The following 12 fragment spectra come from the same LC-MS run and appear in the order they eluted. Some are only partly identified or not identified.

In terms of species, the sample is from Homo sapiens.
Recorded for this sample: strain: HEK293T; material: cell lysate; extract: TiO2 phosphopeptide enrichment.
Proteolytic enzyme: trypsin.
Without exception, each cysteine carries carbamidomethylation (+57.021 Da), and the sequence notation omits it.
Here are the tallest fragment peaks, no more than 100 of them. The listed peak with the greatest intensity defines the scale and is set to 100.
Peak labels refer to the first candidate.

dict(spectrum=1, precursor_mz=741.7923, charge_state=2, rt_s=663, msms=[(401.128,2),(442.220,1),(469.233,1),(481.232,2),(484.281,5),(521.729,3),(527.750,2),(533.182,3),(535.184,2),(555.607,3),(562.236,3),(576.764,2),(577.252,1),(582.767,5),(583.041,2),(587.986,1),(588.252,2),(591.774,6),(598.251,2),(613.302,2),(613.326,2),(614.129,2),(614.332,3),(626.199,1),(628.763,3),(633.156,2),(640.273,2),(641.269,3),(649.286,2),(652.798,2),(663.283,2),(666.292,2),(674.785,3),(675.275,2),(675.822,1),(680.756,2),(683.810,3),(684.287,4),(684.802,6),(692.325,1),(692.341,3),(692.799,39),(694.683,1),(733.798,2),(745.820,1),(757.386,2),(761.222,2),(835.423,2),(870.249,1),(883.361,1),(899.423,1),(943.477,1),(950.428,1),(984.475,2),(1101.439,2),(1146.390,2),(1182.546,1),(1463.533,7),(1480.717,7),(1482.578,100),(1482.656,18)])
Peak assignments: 401.128 b4-H3PO4, 484.281 y4, 591.774 y10-H3PO4^2, 613.326 y5, 614.129 b5, 649.286 y11-H3PO4^2, 692.799 precursor-H3PO4^2, 870.249 b7, 984.475 y8, 1101.439 b10-H3PO4, 1182.546 y10-H3PO4
Proposed sequence: SDES(+79.97)DQQESLHK (95%)
Intensity explained: 21%

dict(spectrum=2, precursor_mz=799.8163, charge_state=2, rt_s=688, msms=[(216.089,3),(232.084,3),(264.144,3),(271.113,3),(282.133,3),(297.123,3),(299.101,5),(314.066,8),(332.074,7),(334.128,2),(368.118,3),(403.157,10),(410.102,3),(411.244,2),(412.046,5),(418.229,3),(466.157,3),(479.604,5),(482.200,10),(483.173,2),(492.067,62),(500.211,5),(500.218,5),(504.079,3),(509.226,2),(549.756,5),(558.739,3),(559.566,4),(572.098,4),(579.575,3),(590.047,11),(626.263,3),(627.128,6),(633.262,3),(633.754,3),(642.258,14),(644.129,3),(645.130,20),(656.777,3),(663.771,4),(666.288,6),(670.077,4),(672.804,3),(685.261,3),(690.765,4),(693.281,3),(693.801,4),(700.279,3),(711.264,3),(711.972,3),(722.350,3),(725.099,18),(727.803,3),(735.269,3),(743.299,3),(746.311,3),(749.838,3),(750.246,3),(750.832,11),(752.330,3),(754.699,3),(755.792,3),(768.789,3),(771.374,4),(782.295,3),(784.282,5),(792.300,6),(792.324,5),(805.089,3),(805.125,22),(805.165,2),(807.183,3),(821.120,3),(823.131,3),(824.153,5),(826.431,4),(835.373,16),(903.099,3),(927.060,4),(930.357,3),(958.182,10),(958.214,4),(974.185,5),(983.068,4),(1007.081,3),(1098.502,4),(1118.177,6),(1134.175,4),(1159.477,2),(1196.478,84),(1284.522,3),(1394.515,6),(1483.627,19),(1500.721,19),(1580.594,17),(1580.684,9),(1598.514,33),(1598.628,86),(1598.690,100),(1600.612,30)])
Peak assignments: 299.101 b3-NH3, 403.157 b4, 482.200 b5-H2O, 500.211 b5, 549.756 y10-H3PO4^2, 642.258 y11^2, 666.288 b7-H3PO4, 690.765 y12-NH3^2, 693.801 y13-H3PO4^2, 750.832 precursor-H3PO4^2, 771.374 y7-CH4SO, 835.373 y7, 1098.502 y10-H3PO4, 1196.478 y10, 1598.628 precursor
Proposed sequence: NSNSPPS(+79.97)PSSM(+15.99)NQR (90%)
Intensity explained: 30%

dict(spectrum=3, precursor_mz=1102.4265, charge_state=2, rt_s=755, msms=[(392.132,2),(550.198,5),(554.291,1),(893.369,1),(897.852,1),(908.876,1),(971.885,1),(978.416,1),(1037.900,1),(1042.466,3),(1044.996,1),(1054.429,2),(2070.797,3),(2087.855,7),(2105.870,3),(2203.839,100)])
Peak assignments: 392.132 y3, 550.198 y5, 554.291 b5, 897.852 b16-H2O^2, 1042.466 b9, 2070.797 b18, 2203.839 precursor
Proposed sequence: KPAQEETEETS(+79.97)SQESAEED (35%); alternatively KPAQEETEETSS(+79.97)QESAEED (30%); alternatively KPAQEETEET(+79.97)SSQESAEED (25%)
The doubt is over which residue is modified.

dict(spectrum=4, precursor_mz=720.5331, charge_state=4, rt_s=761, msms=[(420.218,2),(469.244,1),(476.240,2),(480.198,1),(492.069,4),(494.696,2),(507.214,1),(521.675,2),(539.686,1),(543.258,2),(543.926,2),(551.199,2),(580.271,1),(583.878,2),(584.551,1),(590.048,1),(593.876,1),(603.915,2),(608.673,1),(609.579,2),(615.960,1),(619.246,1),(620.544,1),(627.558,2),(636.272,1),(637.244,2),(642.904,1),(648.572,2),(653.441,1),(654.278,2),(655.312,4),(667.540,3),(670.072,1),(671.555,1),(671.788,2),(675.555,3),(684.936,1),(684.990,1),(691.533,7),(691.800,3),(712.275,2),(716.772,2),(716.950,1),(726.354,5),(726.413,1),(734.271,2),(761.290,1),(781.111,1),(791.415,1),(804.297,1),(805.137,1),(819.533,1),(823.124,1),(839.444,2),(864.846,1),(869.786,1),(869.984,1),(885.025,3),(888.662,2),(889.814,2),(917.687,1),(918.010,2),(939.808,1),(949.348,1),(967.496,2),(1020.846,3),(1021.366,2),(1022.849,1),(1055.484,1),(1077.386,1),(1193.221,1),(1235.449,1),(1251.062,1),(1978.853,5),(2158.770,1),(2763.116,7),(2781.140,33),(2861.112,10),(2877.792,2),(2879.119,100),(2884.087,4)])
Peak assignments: 420.218 y7^2, 543.258 y14^3, 619.246 b6, 655.312 y5, 726.354 y6, 734.271 b7, 839.444 y7, 869.786 b15^2, 888.662 y23^3, 917.687 y24^3, 967.496 y8, 1020.846 b18^2, 1077.386 b19^2, 1978.853 y17, 2879.119 precursor
Proposed sequence: KSDGACDS(+79.97)PSS(+79.97)DKENSSQIAQDHQK (40%); alternatively KSDGACDS(+79.97)PS(+79.97)SDKENSSQIAQDHQK (30%); alternatively KSDGACDS(+79.97)PSSDKENS(+79.97)SQIAQDHQK (10%); alternatively KSDGACDS(+79.97)PSSDKENSS(+79.97)QIAQDHQK (10%)
The doubt is over which residue is modified.

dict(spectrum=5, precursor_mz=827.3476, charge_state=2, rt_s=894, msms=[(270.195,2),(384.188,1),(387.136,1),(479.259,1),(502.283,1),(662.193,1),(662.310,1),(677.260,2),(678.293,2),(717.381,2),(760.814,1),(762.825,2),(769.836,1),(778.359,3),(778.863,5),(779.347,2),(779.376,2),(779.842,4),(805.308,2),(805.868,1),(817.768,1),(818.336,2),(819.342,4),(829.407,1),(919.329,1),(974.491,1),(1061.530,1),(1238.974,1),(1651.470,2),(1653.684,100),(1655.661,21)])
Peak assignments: 384.188 y3-NH3, 662.193 b6-H2O, 778.359 precursor-H3PO4^2, 778.863 precursor-H3PO4^2+i, 818.336 precursor-H2O^2, 919.329 b9-H2O, 974.491 y9, 1061.530 y10, 1653.684 precursor
Proposed sequence: HSNS(+79.97)SSGSLTNTPER (25%); alternatively HS(+79.97)NSSSGSLTNTPER (25%); alternatively HSNSS(+79.97)SGSLTNTPER (10%)
The doubt is over which residue is modified.

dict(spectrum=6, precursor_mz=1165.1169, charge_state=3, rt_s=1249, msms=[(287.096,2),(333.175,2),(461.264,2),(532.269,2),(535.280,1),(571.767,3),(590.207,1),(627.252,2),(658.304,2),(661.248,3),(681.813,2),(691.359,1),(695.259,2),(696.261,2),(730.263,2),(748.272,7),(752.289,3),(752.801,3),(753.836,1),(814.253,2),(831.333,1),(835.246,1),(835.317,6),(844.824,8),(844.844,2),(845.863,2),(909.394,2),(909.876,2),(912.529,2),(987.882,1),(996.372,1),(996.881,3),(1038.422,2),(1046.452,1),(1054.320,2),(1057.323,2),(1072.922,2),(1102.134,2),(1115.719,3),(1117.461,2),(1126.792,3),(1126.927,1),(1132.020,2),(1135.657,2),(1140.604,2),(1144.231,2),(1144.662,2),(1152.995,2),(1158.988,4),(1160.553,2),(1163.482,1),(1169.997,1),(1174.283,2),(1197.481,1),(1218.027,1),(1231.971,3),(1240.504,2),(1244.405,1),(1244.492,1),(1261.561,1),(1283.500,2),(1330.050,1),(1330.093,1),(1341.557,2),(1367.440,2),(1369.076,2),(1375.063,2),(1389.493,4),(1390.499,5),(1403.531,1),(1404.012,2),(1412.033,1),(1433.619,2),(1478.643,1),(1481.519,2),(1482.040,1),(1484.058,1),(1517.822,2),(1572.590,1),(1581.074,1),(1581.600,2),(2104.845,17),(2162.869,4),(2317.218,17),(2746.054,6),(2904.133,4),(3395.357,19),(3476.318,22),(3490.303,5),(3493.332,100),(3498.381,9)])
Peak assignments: 287.096 internal GGGD, 333.175 y3, 532.269 y5, 590.207 b7, 661.248 b8, 695.259 y13^2, 696.261 y6-NH3, 730.263 b9-H2O, 748.272 b9, 752.289 y7-H2O, 835.317 b10, 844.824 y16^2, 996.372 y9-H2O, 1117.461 y21-H3PO4^2, 1163.482 y11-H3PO4, 1244.405 y11-NH3, 1389.493 y13, 1390.499 y13+i, 2104.845 b21, 2746.054 y25, 2904.133 y27, 3493.332 precursor
Proposed sequence: EGGGDSSASSPTEEEQEQGEIGACSDEGT(+79.97)AQEGK (60%); alternatively EGGGDSSASSPTEEEQEQGEIGACS(+79.97)DEGTAQEGK (30%)
The doubt is over which residue is modified.

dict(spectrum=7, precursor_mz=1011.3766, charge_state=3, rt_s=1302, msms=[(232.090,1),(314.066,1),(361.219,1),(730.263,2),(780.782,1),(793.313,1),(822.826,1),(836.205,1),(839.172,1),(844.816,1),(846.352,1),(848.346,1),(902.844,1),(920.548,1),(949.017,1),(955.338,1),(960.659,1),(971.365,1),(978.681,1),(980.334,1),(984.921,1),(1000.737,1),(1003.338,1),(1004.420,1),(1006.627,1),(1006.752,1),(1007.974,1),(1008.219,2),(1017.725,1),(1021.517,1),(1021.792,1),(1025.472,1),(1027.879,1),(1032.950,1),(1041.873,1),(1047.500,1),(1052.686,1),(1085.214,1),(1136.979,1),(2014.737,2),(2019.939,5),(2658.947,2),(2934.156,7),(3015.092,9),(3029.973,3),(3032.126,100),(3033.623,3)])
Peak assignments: 730.263 y12^2, 780.782 y13^2, 844.816 y14^2, 848.346 y7, 3032.126 precursor
Proposed sequence: S(+79.97)SLSNNECGSLDKTS(+79.97)PEMSNSNNDER (15%); alternatively SS(+79.97)LSNNECGSLDKTS(+79.97)PEMSNSNNDER (10%); alternatively SSLS(+79.97)NNECGSLDKTS(+79.97)PEMSNSNNDER (10%); alternatively S(+79.97)SLSNNECGSLDKTSPEMS(+79.97)NSNNDER (5%)
The doubt is over which residue is modified.

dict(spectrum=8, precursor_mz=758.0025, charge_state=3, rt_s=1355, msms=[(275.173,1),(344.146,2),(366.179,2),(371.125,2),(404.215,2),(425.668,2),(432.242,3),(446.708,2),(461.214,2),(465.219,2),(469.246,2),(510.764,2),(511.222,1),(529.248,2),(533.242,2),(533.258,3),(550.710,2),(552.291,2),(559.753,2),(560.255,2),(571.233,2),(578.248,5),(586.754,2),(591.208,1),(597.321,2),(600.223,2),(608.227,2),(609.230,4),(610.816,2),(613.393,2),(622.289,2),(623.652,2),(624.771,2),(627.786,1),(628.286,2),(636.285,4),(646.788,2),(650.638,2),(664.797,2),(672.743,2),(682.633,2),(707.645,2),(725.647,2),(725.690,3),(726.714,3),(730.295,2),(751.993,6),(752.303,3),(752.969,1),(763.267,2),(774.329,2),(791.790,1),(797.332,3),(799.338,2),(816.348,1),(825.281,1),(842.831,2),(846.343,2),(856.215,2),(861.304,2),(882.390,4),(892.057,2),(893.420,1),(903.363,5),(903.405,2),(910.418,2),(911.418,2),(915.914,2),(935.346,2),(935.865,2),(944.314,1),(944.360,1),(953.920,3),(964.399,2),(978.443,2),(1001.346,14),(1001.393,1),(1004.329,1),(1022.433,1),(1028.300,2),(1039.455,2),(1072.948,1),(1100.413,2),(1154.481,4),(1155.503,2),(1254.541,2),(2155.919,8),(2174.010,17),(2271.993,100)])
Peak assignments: 366.179 b3, 432.242 y4, 469.246 b9^2, 510.764 b10-H3PO4^2, 559.753 b10^2, 560.255 b10^2+i, 751.993 precursor-H2O^3, 953.920 y17^2, 964.399 b17^2, 1022.433 y18^2, 1039.455 y9-H2O, 1154.481 y10, 2155.919 y19-NH3, 2271.993 precursor
Proposed sequence: VEHGSGLTRT(+79.97)PSS(+79.97)EEISPTK (35%); alternatively VEHGSGLTRT(+79.97)PSSEEIS(+79.97)PTK (20%); alternatively VEHGSGLTRT(+79.97)PS(+79.97)SEEISPTK (20%)
The doubt is over which residue is modified.

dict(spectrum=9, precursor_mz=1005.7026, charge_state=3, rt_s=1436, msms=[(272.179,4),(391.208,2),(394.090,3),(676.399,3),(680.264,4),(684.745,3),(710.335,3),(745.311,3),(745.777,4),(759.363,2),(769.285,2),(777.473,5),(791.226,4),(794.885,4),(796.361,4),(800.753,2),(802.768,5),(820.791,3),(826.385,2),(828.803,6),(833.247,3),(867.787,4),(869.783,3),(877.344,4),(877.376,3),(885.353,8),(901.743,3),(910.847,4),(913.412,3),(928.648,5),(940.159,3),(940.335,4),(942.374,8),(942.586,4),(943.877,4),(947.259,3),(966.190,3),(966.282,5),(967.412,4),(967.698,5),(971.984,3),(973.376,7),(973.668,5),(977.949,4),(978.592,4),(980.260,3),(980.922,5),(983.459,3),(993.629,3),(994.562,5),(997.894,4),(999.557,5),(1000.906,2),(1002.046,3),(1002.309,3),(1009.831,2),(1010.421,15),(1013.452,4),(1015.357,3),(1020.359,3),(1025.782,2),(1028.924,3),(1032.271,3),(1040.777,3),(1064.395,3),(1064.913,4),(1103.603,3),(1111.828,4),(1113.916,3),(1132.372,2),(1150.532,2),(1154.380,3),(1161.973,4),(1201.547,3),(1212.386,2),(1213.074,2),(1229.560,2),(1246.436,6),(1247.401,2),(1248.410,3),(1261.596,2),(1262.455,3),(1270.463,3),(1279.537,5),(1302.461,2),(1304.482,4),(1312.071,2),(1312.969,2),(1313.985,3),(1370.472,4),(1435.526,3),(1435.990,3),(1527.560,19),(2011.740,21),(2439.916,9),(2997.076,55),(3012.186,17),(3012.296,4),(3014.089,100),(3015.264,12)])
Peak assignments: 680.264 y11^2, 710.335 b7, 828.803 b14^2, 885.353 b15^2, 942.374 b16^2, 997.894 b17-H2O^2, 1064.395 b18^2, 1132.372 y9, 1312.969 b22^2, 1370.472 b23^2, 1527.560 b13, 2439.916 b21-H2O
Proposed sequence: HSTSPSLDSEY(+79.97)NEELNEDDSQS(+79.97)DEK (45%); alternatively HSTSPSLDSEY(+79.97)NEELNEDDS(+79.97)QSDEK (35%)
The doubt is over which residue is modified.

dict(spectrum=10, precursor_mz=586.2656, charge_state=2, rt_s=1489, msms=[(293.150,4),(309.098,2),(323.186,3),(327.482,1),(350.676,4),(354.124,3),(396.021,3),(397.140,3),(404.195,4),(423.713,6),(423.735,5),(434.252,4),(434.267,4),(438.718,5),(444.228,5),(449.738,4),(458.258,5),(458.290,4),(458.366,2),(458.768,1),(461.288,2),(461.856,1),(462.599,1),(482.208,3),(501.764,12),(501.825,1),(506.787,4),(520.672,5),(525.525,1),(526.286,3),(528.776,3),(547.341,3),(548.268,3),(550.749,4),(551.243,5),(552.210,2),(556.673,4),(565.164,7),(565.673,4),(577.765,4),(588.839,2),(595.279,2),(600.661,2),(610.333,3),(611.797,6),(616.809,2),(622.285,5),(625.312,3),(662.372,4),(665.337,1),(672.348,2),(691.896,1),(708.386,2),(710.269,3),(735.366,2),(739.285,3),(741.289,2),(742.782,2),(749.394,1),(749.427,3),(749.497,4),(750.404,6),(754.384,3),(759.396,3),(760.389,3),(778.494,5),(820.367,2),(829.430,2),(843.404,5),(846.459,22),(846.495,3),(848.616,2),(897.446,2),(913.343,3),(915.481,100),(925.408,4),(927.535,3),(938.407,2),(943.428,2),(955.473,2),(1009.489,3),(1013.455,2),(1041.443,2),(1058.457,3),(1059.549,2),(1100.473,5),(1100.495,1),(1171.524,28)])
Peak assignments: 423.735 y8^2, 434.267 y4, 501.764 y10-H3PO4^2, 526.286 internal PSDII, 547.341 y5, 550.749 y10^2, 662.372 y6, 749.394 y7, 829.430 y8-NH3, 846.459 y8, 915.481 y9-H3PO4, 1013.455 y9, 1100.495 y10, 1171.524 precursor
Proposed sequence: ASS(+79.97)PSDIISSK (95%)
Intensity explained: 46%

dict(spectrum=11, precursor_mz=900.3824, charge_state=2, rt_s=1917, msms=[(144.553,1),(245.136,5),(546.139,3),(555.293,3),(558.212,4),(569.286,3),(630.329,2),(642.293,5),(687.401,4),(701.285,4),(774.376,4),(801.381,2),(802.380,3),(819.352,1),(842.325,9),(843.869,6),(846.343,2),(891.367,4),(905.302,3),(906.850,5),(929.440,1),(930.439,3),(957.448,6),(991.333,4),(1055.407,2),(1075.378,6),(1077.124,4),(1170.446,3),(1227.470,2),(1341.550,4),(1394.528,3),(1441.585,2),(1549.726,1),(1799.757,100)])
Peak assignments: 555.293 b5-H2O, 630.329 b6, 801.381 y7, 891.367 precursor-H2O^2, 957.448 y9-H3PO4, 1055.407 y9, 1170.446 y10, 1227.470 y11, 1441.585 y13, 1799.757 precursor
Proposed sequence: NPFTLGDSS(+79.97)NPGQTER (45%); alternatively NPFTLGDS(+79.97)SNPGQTER (40%)
The doubt is over which residue is modified.

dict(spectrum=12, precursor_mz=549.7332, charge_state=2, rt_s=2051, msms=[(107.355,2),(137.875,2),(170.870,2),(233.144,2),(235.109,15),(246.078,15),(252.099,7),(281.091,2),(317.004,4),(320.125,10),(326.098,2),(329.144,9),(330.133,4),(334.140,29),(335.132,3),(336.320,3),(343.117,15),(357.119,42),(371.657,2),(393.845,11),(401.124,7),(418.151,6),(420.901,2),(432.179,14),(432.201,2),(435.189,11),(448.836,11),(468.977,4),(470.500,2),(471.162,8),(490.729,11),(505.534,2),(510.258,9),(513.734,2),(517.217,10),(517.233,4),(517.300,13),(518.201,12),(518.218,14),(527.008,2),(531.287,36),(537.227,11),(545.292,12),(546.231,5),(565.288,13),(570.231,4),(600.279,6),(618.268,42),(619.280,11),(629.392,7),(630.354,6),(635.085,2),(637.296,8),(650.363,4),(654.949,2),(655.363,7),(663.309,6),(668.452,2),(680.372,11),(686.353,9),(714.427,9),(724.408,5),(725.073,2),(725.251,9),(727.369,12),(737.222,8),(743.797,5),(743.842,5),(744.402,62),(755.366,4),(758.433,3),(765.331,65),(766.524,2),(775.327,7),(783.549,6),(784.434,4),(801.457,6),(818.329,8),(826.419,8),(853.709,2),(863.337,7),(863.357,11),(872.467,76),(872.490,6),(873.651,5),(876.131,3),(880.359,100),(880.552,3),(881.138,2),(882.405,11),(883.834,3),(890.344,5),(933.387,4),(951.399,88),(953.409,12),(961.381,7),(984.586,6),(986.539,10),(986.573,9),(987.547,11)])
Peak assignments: 334.140 b3, 401.124 y2-NH3, 418.151 y2, 432.179 y6-NH3^2, 435.189 internal ADFT, 517.217 y3, 618.268 y4, 663.309 b6-H2O, 765.331 y5, 863.337 y6-NH3, 880.359 y6, 933.387 y7-H2O, 951.399 y7
Proposed sequence: FADFTVY(+79.97)R (99%)
Intensity explained: 34%